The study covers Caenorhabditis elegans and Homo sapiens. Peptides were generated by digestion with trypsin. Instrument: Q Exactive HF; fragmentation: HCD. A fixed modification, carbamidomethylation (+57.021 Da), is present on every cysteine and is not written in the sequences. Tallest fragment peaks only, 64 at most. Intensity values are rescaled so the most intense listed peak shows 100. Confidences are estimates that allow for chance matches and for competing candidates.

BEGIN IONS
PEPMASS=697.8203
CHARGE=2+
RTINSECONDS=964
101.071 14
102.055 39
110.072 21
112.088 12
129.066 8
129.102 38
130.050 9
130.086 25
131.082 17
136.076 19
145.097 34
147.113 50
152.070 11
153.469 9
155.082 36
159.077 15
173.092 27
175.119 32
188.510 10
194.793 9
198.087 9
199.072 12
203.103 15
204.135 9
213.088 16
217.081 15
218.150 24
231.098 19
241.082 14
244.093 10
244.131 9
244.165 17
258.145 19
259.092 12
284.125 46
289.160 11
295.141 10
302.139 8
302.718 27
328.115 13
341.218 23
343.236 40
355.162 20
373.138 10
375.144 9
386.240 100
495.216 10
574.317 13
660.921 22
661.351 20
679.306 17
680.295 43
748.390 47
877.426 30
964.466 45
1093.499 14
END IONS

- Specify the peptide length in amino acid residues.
  14 residues.

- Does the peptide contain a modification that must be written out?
  No, nothing to report.

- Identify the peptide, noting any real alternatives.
  #1 ATEESESSSTPAAK (near certain, 99%)

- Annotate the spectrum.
  - 102.055: imm. E
- 129.102: y1-H2O
- 130.086: y1-NH3
- 145.097: a2
- 147.113: y1
- 155.082: b2-H2O
- 173.092: b2
- 199.072: int(ES-H2O)
- 203.103: int(TE-CO)
- 213.088: int(TE-H2O)
- 217.081: int(ES)
- 218.150: y2
- 231.098: int(TE)
- 241.082: int(EE-H2O)
- 259.092: int(EE)
- 284.125: b3-H2O
- 386.240: y4
- 574.317: y6
- 661.351: y7
- 748.390: y8
- 877.426: y9
- 964.466: y10
- 1093.499: y11

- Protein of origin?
  BEN domain-containing protein (CELE_F12F6.1, G5EE62, Caenorhabditis elegans), residues 729 to 742.

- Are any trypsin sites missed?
  Count: 0.

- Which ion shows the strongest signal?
  What appears at m/z 386.240 is y4, namely the last 4 residues (PAAK), charge 1+.